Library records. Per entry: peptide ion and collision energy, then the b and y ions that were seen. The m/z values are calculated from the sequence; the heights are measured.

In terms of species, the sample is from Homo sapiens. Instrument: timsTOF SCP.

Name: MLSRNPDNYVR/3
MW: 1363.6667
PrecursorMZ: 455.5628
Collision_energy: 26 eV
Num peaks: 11
407.697 100 b7²⁺
437.251 39 y3
488.265 37 b4
551.294 50 y4
560.778 70 y9²⁺
602.308 37 b5
617.320 54 y10²⁺
666.321 25 y5
763.373 28 y6
877.416 46 y7
928.431 39 b8

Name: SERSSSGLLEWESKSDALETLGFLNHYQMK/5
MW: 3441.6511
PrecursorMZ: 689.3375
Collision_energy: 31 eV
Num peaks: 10
569.275 71 y4
569.279 100 y9²⁺
634.279 99 b6
676.345 100 y11²⁺
691.301 41 b7
740.866 98 y12²⁺
804.385 60 b8
933.461 54 y7
933.956 49 y16²⁺
1137.551 36 y9

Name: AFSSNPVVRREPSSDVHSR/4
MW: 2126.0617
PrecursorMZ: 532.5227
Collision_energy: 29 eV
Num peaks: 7
399.210 55 y3
498.278 87 y4
703.341 7 b7
802.409 100 b8
815.403 94 b15²⁺
884.422 60 y8
1013.465 29 y9

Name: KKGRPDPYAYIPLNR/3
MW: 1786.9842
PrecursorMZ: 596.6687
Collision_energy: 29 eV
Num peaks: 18
289.162 21 y2
341.703 75 b6²⁺
402.246 52 y3
423.745 74 y7²⁺
471.761 100 b8²⁺
499.299 39 y4
507.280 86 b9²⁺
553.803 68 y9²⁺
588.812 71 b10²⁺
612.383 62 y5
645.354 64 b11²⁺
682.399 44 b6
766.404 66 y13²⁺
775.446 46 y6
830.452 71 y14²⁺
846.483 17 y7
1106.599 32 y9
1176.616 37 b10

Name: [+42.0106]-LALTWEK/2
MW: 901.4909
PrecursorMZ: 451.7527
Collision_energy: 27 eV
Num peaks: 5
276.155 35 y2
462.235 100 y3
563.282 81 y4
676.366 50 y5
747.404 37 y6

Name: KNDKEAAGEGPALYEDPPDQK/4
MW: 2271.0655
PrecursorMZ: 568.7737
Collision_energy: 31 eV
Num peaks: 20
275.171 30 y2
358.172 38 b3
390.198 100 y3
414.690 59 y7²⁺
486.267 61 b4
487.251 42 y4
496.222 81 y8²⁺
549.265 49 b11²⁺
584.304 86 y5
584.783 49 b12²⁺
636.809 49 y11²⁺
641.325 34 b13²⁺
699.331 43 y6
814.405 21 b8
828.373 70 y7
829.389 20 y16²⁺
893.418 19 b17²⁺
991.437 42 y8
1000.469 38 b10
1168.559 5 b12

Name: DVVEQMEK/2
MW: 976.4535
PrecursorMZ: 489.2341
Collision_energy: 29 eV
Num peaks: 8
276.155 76 y2
314.171 72 b3
407.196 100 y3
535.254 87 y4
571.272 57 b5
664.297 82 y5
702.313 57 b6
763.365 73 y6

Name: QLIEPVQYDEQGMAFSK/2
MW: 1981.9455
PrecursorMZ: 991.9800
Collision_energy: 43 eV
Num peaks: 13
242.150 45 b2
355.234 45 b3
381.213 86 y3
452.250 93 y4
484.277 100 b4
583.291 32 y5
640.312 79 y6
680.398 68 b6
808.456 21 b7
897.413 82 y8
971.520 97 b8
1303.562 55 y11
1499.683 40 y13

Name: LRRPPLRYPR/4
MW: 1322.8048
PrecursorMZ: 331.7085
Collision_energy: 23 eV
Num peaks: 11
270.192 40 b2
272.172 74 y2
310.703 53 b5²⁺
352.714 48 y5²⁺
367.245 41 b6²⁺
401.240 71 y6²⁺
426.294 65 b3
435.235 81 y3
449.767 100 y7²⁺
575.354 35 b9²⁺
801.473 51 y6

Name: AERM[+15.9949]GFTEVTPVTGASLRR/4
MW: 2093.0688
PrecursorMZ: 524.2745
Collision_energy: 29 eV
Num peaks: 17
330.201 22 y6²⁺
380.725 88 y7²⁺
430.259 66 y8²⁺
478.785 100 y9²⁺
529.309 42 y10²⁺
561.245 37 b5
569.763 76 b10²⁺
578.844 71 y11²⁺
602.373 41 y5
643.365 64 y12²⁺
659.395 41 y6
708.313 63 b6
760.442 56 y7
782.377 43 b15²⁺
809.361 48 b7
938.404 31 b8
956.564 76 y9

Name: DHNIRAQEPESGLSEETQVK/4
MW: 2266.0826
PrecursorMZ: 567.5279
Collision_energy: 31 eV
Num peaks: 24
246.181 41 y2
253.093 36 b2
367.136 56 b3
374.240 38 y3
475.287 36 y4
480.220 17 b4
482.733 32 b8²⁺
531.260 33 b9²⁺
595.781 57 b10²⁺
604.330 51 y5
636.321 24 b5
639.297 41 b11²⁺
667.808 100 b12²⁺
707.358 9 b6
724.350 38 b13²⁺
733.373 44 y6
767.866 38 b14²⁺
820.405 66 y7
835.417 9 b7
896.908 47 b16²⁺
933.489 28 y8
947.432 54 b17²⁺
964.460 45 b8
1190.555 32 b10

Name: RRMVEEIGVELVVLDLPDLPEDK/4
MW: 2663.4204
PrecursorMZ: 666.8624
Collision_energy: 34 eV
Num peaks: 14
391.182 30 y3
407.203 64 y7²⁺
488.235 41 y4
535.792 54 b9²⁺
600.314 100 b10²⁺
601.319 45 y5
656.856 61 b11²⁺
706.390 50 b12²⁺
716.346 27 y6
733.411 38 y13²⁺
755.924 46 b13²⁺
813.399 59 y7
869.980 69 b15²⁺
926.483 28 y8

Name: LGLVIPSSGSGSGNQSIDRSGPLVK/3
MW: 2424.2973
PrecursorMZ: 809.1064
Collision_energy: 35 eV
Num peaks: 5
284.197 41 b3
383.265 100 b4
496.349 29 b5
965.485 51 y20²⁺
1022.027 22 y21²⁺

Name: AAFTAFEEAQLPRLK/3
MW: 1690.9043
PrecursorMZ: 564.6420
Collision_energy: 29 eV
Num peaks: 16
391.198 50 b4
477.790 48 y8²⁺
513.351 100 y4
542.311 73 y9²⁺
615.846 70 y10²⁺
626.435 75 y5
651.364 53 y11²⁺
701.888 52 y12²⁺
738.346 47 b7
754.493 42 y6
775.422 57 y13²⁺
810.941 46 y14²⁺
825.531 48 y7
954.573 22 y8
1083.616 25 y9
1230.684 35 y10